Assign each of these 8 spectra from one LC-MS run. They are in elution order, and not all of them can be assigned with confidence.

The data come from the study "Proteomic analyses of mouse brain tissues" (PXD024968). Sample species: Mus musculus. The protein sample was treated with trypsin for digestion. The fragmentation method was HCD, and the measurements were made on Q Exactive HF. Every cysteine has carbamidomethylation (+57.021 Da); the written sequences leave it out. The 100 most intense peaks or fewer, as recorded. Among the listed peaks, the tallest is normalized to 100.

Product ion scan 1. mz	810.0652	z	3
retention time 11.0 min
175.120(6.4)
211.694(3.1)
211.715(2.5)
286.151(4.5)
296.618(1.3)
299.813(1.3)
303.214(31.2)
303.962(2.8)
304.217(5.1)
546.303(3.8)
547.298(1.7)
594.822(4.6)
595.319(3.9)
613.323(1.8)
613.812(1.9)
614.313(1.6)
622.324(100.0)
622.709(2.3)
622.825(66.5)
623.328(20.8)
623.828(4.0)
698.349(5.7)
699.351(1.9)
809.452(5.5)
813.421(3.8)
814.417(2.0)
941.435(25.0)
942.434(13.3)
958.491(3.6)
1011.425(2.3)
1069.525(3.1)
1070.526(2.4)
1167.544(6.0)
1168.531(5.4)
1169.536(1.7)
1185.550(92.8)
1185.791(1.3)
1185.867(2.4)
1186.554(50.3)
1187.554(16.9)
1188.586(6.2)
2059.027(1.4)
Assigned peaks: no assignments
Proposed peptide: unknown
Neutral mass: 2427.174 Da

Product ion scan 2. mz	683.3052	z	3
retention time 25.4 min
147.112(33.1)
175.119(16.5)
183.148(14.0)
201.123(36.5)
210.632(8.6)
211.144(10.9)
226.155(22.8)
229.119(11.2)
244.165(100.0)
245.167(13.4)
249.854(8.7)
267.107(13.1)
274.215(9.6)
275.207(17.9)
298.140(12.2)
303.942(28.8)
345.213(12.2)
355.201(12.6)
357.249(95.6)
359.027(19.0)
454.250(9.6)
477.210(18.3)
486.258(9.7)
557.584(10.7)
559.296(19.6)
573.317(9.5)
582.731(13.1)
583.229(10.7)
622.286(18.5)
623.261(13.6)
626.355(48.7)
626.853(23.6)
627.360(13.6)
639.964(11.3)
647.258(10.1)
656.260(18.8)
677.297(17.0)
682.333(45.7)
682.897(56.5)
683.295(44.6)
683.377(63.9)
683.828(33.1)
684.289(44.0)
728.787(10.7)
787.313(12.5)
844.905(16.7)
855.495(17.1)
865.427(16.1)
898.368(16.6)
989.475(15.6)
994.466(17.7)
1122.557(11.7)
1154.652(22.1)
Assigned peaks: no assignments
Proposed peptide: unknown
Neutral mass: 2046.894 Da

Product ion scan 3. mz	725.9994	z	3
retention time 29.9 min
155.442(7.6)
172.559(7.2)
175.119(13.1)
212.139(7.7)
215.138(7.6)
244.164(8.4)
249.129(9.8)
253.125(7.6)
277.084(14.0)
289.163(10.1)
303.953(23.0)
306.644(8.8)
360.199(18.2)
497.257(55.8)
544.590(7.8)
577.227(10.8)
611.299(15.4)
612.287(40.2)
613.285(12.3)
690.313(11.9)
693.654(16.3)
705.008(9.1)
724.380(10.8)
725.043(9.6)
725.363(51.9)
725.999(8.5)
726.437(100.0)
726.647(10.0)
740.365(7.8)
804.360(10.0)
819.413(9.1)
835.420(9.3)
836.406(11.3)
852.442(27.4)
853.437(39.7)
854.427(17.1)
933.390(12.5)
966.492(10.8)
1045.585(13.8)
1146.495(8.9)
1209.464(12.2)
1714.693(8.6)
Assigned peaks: no assignments
Proposed peptide: not identified
Neutral mass: 2174.976 Da

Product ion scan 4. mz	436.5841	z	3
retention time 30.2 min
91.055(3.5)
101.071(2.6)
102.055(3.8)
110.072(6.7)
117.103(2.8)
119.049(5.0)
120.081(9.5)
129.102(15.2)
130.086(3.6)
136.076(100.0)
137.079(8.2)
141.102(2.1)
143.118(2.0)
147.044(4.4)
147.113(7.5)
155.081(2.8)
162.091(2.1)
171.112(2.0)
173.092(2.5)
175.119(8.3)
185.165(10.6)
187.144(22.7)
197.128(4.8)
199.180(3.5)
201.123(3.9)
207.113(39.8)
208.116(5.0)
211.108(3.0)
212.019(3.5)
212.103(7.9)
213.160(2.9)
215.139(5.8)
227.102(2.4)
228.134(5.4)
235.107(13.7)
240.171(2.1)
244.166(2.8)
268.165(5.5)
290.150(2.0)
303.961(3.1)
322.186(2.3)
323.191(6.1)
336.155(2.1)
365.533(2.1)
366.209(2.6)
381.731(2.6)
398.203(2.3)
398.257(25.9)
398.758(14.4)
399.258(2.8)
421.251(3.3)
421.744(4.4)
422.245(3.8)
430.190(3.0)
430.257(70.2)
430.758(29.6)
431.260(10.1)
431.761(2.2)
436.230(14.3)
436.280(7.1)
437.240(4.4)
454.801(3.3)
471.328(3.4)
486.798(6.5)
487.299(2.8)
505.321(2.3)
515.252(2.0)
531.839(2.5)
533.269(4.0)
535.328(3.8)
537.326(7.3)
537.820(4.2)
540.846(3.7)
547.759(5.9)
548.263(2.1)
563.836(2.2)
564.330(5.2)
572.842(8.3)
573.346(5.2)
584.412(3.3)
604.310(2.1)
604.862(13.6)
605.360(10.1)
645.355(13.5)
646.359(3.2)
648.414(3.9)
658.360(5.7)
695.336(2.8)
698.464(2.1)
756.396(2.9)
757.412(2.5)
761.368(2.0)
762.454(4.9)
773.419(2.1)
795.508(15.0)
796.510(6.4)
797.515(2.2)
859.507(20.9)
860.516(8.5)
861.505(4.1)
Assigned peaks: no assignments
Proposed peptide: no confident match
Neutral mass: 1306.730 Da

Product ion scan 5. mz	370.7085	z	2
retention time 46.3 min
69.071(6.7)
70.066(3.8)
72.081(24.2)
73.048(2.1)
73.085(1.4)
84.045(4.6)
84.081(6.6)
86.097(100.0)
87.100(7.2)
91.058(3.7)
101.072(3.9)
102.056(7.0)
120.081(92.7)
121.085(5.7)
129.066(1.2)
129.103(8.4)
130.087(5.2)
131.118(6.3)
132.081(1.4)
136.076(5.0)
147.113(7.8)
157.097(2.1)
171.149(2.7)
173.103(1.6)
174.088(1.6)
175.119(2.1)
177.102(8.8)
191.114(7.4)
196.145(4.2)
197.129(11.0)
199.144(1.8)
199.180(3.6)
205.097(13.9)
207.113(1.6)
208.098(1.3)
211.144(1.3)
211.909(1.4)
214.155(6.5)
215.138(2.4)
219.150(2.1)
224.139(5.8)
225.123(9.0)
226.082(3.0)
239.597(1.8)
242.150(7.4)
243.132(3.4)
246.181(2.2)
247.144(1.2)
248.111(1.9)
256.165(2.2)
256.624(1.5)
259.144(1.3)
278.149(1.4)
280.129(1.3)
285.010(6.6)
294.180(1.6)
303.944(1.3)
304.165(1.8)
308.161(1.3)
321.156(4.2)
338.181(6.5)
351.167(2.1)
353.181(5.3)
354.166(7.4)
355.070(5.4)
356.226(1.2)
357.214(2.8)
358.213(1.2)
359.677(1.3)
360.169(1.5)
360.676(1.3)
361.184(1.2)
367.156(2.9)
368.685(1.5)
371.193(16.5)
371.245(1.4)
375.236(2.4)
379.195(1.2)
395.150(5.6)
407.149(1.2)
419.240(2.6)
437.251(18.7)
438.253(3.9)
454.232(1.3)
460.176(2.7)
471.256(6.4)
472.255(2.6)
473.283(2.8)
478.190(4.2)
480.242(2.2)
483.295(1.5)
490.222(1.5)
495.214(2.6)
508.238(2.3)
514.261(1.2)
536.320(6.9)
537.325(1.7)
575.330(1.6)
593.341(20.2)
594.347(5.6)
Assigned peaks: no assignments
Proposed peptide: unassigned
Neutral mass: 739.402 Da

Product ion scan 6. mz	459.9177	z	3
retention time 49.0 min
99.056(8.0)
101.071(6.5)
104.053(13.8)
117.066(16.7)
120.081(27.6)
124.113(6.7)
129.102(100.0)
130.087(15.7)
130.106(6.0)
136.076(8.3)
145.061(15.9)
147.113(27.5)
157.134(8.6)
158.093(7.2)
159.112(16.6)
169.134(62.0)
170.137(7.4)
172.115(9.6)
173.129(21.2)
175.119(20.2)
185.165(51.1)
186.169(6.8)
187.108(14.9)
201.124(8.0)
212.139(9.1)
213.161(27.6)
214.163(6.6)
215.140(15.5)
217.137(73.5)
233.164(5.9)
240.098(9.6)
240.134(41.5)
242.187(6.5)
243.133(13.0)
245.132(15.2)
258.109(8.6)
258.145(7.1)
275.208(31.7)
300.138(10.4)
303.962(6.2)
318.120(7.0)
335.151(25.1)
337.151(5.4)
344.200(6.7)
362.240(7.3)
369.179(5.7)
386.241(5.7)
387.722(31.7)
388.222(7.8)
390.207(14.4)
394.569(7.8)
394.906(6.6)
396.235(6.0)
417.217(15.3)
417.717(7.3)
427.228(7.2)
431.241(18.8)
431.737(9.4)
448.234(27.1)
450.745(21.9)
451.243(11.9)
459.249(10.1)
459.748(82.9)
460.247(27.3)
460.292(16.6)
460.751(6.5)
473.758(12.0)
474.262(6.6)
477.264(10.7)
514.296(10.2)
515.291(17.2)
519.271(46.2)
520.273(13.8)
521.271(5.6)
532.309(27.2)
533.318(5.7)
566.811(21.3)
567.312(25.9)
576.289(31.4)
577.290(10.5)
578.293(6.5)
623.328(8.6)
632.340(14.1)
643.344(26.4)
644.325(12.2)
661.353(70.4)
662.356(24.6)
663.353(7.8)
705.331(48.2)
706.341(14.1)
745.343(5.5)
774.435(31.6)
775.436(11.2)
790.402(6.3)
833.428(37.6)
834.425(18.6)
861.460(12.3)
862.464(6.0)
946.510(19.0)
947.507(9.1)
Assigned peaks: no assignments
Proposed peptide: not identified
Neutral mass: 1376.731 Da
Seems to contain ions of: IMSVIKEWGTGR [z=3] - y1+ = 175.119, b2+ = 245.132, y4+ = 390.207, y5+ = 576.289, y6+ = 705.331, y7+ = 833.428, y8+ = 946.510

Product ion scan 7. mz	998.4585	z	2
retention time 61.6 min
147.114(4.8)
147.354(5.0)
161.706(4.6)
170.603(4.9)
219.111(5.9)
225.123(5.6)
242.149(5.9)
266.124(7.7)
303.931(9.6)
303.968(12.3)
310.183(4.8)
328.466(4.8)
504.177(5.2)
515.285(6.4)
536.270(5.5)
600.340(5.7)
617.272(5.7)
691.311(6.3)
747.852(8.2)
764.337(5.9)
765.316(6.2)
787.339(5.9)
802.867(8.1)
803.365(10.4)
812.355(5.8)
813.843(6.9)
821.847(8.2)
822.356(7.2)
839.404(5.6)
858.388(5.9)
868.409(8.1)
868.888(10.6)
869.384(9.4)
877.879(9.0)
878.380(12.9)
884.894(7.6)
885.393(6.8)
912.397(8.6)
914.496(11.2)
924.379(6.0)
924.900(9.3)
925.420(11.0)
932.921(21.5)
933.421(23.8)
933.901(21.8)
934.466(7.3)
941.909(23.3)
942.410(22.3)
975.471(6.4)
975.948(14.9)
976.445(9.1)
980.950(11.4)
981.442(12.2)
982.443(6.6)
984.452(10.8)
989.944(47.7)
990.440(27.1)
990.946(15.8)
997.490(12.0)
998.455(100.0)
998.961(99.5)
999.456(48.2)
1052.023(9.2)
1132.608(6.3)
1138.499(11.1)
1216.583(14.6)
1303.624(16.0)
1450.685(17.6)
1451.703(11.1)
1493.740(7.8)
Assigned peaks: no assignments
Proposed peptide: no confident match
Neutral mass: 1994.902 Da

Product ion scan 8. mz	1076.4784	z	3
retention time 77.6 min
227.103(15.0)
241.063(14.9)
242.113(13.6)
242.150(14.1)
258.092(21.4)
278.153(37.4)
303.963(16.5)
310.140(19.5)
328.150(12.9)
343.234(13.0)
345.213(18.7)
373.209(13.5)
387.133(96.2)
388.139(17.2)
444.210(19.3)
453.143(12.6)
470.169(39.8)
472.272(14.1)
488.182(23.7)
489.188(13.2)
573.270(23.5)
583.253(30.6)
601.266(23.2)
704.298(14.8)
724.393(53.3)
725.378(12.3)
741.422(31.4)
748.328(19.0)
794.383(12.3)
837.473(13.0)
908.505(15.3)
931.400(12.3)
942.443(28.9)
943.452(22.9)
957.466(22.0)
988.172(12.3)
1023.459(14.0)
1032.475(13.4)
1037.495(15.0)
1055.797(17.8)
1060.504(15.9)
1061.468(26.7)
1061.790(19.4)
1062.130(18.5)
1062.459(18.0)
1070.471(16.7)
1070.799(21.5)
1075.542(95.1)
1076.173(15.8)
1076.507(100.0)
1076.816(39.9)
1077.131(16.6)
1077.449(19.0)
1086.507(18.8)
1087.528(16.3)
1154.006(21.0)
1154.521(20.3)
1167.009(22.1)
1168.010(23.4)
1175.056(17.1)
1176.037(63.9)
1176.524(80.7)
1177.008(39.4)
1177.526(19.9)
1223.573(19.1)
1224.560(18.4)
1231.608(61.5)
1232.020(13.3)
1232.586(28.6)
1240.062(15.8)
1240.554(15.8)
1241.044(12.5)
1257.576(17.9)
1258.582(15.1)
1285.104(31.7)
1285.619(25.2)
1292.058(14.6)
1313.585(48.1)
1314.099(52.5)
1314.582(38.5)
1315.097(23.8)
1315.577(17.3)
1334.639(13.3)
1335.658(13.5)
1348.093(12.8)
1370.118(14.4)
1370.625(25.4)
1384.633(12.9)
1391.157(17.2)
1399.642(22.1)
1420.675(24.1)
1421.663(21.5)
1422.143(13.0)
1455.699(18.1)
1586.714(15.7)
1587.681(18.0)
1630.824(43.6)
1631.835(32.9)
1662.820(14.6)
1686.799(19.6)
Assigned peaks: no assignments
Proposed peptide: unidentified
Neutral mass: 3226.413 Da